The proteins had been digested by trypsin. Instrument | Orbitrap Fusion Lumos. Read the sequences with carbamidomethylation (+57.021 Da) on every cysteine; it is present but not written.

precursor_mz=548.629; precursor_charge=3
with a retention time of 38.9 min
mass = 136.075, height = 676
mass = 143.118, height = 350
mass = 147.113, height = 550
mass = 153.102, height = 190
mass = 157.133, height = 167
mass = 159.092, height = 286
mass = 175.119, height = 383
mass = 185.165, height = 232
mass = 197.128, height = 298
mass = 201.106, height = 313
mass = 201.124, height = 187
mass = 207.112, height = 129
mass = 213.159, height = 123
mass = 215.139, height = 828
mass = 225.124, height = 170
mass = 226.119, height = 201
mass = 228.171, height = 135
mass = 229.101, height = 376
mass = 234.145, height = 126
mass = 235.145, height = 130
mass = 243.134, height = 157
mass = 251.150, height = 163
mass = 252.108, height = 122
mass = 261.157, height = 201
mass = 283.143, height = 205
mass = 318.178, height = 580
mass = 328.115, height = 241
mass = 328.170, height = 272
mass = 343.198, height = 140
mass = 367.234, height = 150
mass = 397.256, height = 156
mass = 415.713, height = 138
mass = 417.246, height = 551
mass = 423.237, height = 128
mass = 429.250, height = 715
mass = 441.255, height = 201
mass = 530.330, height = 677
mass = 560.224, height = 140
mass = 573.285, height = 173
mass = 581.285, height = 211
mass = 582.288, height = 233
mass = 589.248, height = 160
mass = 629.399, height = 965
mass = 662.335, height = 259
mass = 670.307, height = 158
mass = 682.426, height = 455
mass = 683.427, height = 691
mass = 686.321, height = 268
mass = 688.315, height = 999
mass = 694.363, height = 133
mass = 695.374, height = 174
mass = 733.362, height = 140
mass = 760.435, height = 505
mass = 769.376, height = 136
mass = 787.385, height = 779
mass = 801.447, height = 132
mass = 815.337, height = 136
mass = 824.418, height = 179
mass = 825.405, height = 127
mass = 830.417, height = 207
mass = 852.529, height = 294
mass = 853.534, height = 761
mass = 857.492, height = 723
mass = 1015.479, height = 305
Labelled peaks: 147.113 is y1 +K, 261.157 is y2 +N, 318.178 is y3 +G, 417.246 is y4 +V, 530.330 is y5 +L, 629.399 is y6 +V, 760.435 is y7 +M, 857.492 is y8 +P, 429.250 is y8(2+), 228.171 is b2 +VK, 343.198 is b3 +D, 573.285 is b5 +TE, 688.315 is b6 +D, 787.385 is b7 +V, 1015.479 is b9 +PM, 670.307 is b6-H2O, 769.376 is b7-H2O, 185.165 is internal-VL-CO, 197.128 is internal-VP, 201.106 is internal-PM-CO, 213.159 is internal-VL, 229.101 is internal-PM, 328.170 is internal-VPM, 441.255 is internal-PMVL
Best hit: VKDTEDVPMVLVGNK
Probability correct: 99%
Modifications: none; Monoisotopic mass: 1642.8600 Da; Precursor neutral mass: 1642.865 Da; Residues whose order the peaks leave open: V1-K2, T4-E5